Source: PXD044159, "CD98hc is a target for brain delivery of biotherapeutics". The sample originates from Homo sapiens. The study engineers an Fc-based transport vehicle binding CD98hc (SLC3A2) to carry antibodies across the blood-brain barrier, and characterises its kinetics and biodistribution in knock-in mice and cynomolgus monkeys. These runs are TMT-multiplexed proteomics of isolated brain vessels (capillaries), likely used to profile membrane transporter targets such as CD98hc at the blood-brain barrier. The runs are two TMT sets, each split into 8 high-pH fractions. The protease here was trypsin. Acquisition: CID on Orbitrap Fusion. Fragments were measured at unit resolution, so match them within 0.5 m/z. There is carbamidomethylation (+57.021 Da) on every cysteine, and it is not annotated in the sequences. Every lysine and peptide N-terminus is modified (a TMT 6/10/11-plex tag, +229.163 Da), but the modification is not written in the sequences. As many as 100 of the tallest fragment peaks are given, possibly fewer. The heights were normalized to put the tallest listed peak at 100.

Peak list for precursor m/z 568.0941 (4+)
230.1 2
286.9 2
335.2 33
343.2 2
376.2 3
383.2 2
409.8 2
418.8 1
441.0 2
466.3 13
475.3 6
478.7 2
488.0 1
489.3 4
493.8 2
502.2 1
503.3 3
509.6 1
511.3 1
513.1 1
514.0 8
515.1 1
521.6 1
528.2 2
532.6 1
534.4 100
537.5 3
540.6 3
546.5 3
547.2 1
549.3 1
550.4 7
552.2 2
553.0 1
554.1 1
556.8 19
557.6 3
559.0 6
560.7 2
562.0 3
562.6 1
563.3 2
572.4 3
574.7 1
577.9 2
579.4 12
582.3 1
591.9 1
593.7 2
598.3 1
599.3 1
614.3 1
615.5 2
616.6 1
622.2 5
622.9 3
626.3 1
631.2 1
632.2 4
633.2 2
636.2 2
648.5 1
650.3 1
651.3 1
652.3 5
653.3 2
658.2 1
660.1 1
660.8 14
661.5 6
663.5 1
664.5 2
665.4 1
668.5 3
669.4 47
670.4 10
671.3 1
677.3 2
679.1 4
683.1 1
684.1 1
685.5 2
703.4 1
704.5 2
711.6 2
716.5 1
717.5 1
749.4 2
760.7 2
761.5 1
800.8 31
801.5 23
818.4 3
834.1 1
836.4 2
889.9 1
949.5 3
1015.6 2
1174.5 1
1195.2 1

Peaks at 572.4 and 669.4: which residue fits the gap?
Gap 97.0: proline (P), residue mass 97.1.

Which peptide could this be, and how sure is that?
AFTSLSLYMKPPVK
Reliability: 99%

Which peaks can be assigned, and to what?
335.2 y4(2+), 376.2 y1, 466.3 b7-H2O(2+), 514.0 y5(2+), 556.8 b8(2+), 572.4 y3, 579.4 y6(2+), 622.2 b9(2+), 660.8 y7(2+), 669.4 y4, 670.4 y4 isotope, 800.8 b10(2+), 818.4 b6-H2O, 949.5 b7

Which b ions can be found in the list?
b7, b8, b9 and b10.

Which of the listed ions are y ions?
y1, y3, y4, y5, y6 and y7.

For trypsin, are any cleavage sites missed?
No.

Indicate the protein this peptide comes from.
Laminin subunit alpha-4 (LAMA4, Q16363), residues 857 to 870.